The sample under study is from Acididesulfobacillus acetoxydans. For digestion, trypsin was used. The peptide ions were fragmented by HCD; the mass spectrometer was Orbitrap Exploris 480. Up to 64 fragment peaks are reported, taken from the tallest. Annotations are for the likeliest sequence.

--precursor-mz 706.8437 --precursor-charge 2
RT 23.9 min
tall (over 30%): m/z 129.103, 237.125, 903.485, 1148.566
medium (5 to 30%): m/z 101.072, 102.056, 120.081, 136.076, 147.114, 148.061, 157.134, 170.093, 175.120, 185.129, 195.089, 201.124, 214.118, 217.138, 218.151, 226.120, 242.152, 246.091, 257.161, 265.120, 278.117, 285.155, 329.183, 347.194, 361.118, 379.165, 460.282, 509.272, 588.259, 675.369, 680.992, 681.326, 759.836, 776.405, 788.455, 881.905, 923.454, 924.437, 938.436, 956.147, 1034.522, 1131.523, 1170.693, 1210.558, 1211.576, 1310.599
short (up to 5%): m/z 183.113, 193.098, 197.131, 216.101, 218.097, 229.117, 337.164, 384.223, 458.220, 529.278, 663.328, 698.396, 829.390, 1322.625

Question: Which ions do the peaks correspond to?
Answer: immonium Q 101.07; immonium E 102.06; y1-H2O 129.10; immonium Y 136.08; y1 147.11; y2-NH3 201.12; SQ internal 216.10; NM-CO internal 218.10; y2 218.15; a2 237.13; QI internal 242.15; NM internal 246.09; b2 265.12; YN internal 278.12; y3-H2O 329.18; y3 347.19; NMD internal 361.12; b3 379.17; y4 460.28; y6 675.37; y7 788.46; y8 903.49; y9 1034.52; y10 1148.57

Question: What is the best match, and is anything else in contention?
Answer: TYNMDISQIEAK [0.99]

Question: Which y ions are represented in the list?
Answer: y1, y2, y3, y4, y6, y7, y8, y9 and y10.

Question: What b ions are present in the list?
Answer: b2 and b3.